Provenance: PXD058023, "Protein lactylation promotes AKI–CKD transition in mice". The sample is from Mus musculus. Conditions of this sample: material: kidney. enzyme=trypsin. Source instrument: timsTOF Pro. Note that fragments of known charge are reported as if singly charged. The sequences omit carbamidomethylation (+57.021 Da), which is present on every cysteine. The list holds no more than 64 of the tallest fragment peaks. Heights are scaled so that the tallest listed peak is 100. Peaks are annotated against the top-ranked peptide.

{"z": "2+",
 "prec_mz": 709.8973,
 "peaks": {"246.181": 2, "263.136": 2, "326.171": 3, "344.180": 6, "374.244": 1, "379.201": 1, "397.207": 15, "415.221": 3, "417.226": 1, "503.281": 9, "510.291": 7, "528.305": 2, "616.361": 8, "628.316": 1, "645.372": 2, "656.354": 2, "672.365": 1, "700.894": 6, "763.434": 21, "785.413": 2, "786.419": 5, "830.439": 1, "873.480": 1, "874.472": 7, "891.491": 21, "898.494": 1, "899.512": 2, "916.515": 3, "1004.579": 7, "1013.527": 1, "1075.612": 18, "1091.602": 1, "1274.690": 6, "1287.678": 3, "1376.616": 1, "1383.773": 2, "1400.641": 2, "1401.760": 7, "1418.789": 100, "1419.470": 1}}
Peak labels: 246.181 y(2) | 374.244 y(3) | 503.281 y(4) | 616.361 y(5) | 763.434 y(6) | 891.491 y(7) | 1004.579 y(8) | 1075.612 y(9) | 645.372 y(10)++ | 344.180 b(2) | 415.221 b(3) | 528.305 b(4) | 656.354 b(5) | 916.515 b(7) | 873.480 y(7)-H2O | 874.472 y(7)-NH3 | 326.171 b(2)-H2O | 397.207 b(3)-H2O | 510.291 b(4)-H2O | 785.413 b(6)-H2O | 898.494 b(7)-H2O | 700.894 p-H2O++ | 1418.789 p
Top candidate: EK[+86.0368]ALQFLEQVK (confidence 90%)
PTMs: hydroxyisobutyrylation on K2 | Chemical formula: C65H107N15O20 | Calculated mass: 1417.7817 Da | Error: -1.2 ppm | Share of listed intensity explained: 87% | Bonds covered: 9 of 10 | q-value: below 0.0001 | Source protein: T-complex protein 1 subunit zeta (Cct6a, P80317) | Position in protein: 128-138 | Taxon: Mus musculus | Neutral mass: 1417.780 Da